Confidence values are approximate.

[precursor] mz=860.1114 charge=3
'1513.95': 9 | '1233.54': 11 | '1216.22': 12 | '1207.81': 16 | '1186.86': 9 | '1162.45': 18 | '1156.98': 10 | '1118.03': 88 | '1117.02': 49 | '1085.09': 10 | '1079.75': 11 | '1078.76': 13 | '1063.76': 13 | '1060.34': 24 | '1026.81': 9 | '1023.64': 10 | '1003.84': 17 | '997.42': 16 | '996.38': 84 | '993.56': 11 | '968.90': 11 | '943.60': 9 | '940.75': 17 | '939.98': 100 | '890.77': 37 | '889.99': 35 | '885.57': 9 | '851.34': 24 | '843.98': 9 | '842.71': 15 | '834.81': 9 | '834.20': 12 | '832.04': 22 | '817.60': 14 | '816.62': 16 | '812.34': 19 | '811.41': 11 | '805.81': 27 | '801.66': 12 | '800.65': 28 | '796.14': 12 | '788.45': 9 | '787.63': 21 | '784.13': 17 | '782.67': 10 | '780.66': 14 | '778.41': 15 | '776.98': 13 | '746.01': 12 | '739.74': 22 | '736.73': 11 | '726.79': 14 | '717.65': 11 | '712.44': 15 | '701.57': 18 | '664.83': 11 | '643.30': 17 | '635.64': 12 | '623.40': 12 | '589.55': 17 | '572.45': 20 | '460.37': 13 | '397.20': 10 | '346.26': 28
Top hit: KN(deam)EIMVAPDKDYFLIVIQNPTE (0.75)
Peak annotations: [(346.26, "y3"), (460.37, "y4"), (664.83, "b17+++"), (701.57, "y6"), (776.98, "b13++"), (787.63, "b7"), (788.45, "b7 iso1"), (800.65, "y7"), (801.66, "y7 iso1"), (889.99, "b15++"), (939.98, "b16++"), (996.38, "b17++"), (1026.81, "y9"), (1060.34, "b18++"), (1117.02, "b19++"), (1216.22, "b21++")]

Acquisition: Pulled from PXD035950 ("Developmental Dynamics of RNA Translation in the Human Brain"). This one is from Homo sapiens. Sample conditions: material: neurons. Digestion: trypsin. How were the spectra acquired? On LTQ Orbitrap Velos, using CID. The fragment scans are low resolution (about ±0.5 m/z).